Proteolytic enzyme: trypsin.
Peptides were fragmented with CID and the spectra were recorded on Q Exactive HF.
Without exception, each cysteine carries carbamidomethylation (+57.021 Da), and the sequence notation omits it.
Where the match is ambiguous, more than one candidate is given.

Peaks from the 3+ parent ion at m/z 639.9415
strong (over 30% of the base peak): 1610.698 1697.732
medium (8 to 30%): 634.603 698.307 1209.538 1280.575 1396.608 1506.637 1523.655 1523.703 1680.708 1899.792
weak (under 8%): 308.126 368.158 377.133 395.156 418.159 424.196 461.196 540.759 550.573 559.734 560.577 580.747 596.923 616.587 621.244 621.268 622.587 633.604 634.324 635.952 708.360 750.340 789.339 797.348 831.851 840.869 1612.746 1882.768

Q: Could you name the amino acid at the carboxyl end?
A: Lysine, symbol K.

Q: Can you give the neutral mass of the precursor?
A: Multiplying (m/z − 1.00728) by 3 gives a neutral mass of 1916.803 Da.

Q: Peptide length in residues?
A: Length: 16 residues.

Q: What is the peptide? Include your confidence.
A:
1) GYSSQDAEEQDREFEK (prob. 99%)

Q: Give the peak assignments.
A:
- 1697.732: y14
- 1610.698: y13
- 1523.655: y12
- 1506.637: y12-NH3
- 698.307: y11++
- 1280.575: y10
- 1209.538: y9
- 1680.708: y14-NH3
- 308.126: b3
- 540.759: y8++
- 797.348: y13-NH3++
- 708.360: y5
- 418.159: internal-SSQD
- 395.156: b4

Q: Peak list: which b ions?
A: b3 and b4.

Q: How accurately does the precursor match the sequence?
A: The mass error is +0.1 ppm, as the calculated m/z is 639.9414.

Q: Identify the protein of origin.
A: 182 kDa tankyrase-1-binding protein (Tnks1bp1, P58871), residues 909 to 924.